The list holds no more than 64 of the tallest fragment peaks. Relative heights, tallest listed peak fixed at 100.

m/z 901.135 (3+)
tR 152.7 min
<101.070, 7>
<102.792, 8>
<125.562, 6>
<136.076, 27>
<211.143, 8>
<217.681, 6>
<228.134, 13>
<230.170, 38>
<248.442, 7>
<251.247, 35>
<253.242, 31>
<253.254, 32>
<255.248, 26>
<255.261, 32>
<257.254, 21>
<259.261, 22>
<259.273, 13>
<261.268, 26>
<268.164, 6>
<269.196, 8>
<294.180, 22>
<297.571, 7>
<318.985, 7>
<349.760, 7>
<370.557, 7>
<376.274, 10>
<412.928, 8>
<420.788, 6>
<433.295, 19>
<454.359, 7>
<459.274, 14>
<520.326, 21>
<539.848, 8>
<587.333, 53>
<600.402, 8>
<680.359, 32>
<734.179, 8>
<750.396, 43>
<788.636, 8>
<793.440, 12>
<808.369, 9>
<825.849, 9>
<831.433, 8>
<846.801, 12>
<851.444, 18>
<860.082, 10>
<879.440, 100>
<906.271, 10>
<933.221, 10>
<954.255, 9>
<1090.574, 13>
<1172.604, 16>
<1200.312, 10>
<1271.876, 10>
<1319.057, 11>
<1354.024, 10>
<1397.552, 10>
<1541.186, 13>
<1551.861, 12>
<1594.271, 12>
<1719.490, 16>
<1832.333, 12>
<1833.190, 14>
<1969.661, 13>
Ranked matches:
1. [TMT6plex]-TQQYEPLTVQVYNDIC[Carbamidomethyl]SGK[TMT6plex], probability 0.99
PTMs: a TMT 6/10/11-plex tag on the N-terminus, carbamidomethylation on C16 and a TMT 6/10/11-plex tag on K19
Molecular formula: C113[13C]8H191N27[15N]2O38S
Explained intensity: 39%
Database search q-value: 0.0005
Protein's organism: Mytilus galloprovincialis
Observed mass: 2700.383 Da
Residues whose order the peaks leave open: T1-Q2, P6-D14
Assigned peaks:
376.274 → y_1
433.295 → y_2
520.326 → y_3
680.359 → y_4
793.440 → y_5
459.274 → b_2
587.333 → b_3
750.396 → b_4
879.440 → b_5
1172.604 → b_8-H2O
851.444 → a_5
101.070 → Imm-Q
136.076 → Imm-Y
230.170 → tag ion

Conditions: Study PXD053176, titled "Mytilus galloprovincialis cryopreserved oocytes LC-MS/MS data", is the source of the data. Biological source: Mytilus galloprovincialis. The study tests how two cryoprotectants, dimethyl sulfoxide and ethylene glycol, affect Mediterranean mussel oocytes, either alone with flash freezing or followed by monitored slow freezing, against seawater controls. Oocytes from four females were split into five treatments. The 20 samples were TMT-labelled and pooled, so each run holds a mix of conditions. Sample conditions: material: oocytes; multiplexed conditions: seawater control, DMSO 1.5 M, ethylene glycol 1.5 M, each cryoprotectant with flash freezing or monitored slow freezing; fraction: 4. Peptides were produced with trypsin as the protease. Instrument | LTQ Orbitrap Elite.